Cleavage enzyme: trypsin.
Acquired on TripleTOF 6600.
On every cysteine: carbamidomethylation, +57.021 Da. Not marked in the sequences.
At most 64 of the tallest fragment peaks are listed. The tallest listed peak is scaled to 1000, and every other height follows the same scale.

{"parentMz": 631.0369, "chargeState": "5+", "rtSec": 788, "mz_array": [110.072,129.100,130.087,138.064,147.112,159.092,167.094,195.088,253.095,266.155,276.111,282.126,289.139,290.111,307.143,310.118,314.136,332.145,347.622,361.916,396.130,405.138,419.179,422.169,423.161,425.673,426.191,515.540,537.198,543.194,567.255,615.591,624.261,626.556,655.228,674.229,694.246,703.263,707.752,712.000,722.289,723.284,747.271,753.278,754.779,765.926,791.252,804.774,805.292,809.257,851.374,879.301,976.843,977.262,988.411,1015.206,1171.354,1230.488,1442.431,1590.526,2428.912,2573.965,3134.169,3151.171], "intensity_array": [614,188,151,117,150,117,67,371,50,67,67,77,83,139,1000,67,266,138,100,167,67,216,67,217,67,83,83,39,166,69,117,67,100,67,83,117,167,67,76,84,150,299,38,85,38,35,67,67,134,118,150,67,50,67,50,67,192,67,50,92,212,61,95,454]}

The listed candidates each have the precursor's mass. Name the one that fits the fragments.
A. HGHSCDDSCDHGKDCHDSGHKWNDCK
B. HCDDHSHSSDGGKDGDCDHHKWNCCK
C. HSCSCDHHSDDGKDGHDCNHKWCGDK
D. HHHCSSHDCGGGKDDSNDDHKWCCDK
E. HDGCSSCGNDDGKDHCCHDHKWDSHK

Select A (HGHSCDDSCDHGKDCHDSGHKWNDCK). In terms of matched b and y ions, the counts are 16 for A, 2 for B, 1 for C, 3 for D and 3 for E.

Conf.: 99%
Annotated peaks: y1 147.11, y2 307.14, y3 422.17, y5 722.29, b2 195.09, b3 332.15, b4 419.18, b5(2+) 290.11, b6 694.25, b6(2+) 347.62, b7 809.26, b7(2+) 405.14, b10 1171.35, b13(2+) 747.27, b14(2+) 804.77, b17(3+) 674.23, y1-NH3 130.09, b3-H2O 314.14, b7-H2O 791.25, b7-H2O(2+) 396.13, b14-H2O 1590.53, a2 167.09, parent 3151.17, int(DH) 253.10, immonium H 110.07, immonium W 159.09